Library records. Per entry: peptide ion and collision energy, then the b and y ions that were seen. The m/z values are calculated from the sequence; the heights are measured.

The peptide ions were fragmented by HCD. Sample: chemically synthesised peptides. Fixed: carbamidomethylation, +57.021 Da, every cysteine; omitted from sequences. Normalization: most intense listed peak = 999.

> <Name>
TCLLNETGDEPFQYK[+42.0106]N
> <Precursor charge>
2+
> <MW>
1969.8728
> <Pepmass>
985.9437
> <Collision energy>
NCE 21
#Peak m/z;abundance;ion
303.1663;539;y2
375.1697;160;b3
466.2296;529;y3
488.2537;110;b4
594.2882;100;y4
602.2966;100;b5
731.3392;300;b6
832.3869;100;b7
838.4094;999;y6
967.4520;130;y7
1004.4354;100;b9
1133.4779;809;b10
1139.5004;90;y9
1240.5481;120;y10
1369.5907;110;y11
1377.5991;130;b12
1505.6577;350;b13
1668.7211;370;b14
//

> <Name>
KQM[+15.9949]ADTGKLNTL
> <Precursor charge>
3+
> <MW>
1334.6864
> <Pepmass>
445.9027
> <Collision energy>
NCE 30
#Peak m/z;abundance;ion
132.1019;999;y1
202.6017;125;b3²⁺
233.1496;187;y2
257.1608;104;b2
295.6338;83;b5²⁺
404.1962;312;b3
475.2333;291;b4
495.2579;94;b9²⁺
552.2793;198;b10²⁺
590.2603;406;b5
602.8032;208;b11²⁺
645.3930;187;y6
691.3079;73;b6
746.4407;135;y7
748.3294;156;b7
876.4244;62;b8
//

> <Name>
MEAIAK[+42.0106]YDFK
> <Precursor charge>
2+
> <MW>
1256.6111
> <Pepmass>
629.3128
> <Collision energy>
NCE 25
#Peak m/z;abundance;ion
147.1128;40;y1
261.0904;699;b2
294.1812;140;y2
332.1275;759;b3
407.2107;30;y6²⁺
409.2082;60;y3
445.2115;140;b4
463.7527;30;y7²⁺
499.2713;70;y8²⁺
516.2487;40;b5
563.7926;20;y9²⁺
572.2715;190;y4
686.3542;50;b6
742.3770;290;y5
813.4141;999;y6
849.4175;10;b7
926.4982;380;y7
964.4445;30;b8
997.5353;869;y8
1126.5779;160;y9
//

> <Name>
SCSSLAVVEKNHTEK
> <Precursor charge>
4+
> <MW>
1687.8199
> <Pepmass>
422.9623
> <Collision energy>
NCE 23
#Peak m/z;abundance;ion
147.1128;138;y1
248.0699;241;b2
328.8418;103;y8³⁺
361.8646;172;y9³⁺
377.2031;69;y3
385.5436;103;y10³⁺
422.1340;69;b4
443.2249;276;y7²⁺
452.2490;69;y12³⁺
481.2597;344;y13³⁺
492.7591;999;y8²⁺
534.6033;138;y14³⁺
535.2181;103;b5
542.2933;792;y9²⁺
577.8118;620;y10²⁺
606.2552;172;b6
634.3539;413;y11²⁺
677.8699;138;y12²⁺
756.3999;69;y6
885.4424;69;y7
//

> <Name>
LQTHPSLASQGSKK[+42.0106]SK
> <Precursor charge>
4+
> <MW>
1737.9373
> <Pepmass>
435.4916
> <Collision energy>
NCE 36
#Peak m/z;abundance;ion
147.1128;140;y1
234.1448;230;y2
242.1499;180;b2
266.6763;20;y4²⁺
338.7030;80;y6²⁺
343.1976;30;b3
402.7323;70;y7²⁺
404.2504;589;y3
420.5700;30;y12³⁺
446.2484;280;y8²⁺
480.2565;40;b4
481.7669;210;y9²⁺
532.3453;210;y4
538.3090;170;y10²⁺
581.8250;210;y11²⁺
619.3774;190;y5
630.3513;569;y12²⁺
664.3413;80;b6
676.3988;999;y6
804.4574;140;y7
891.4894;539;y8
962.5266;390;y9
1075.6106;120;y10
1162.6426;120;y11
//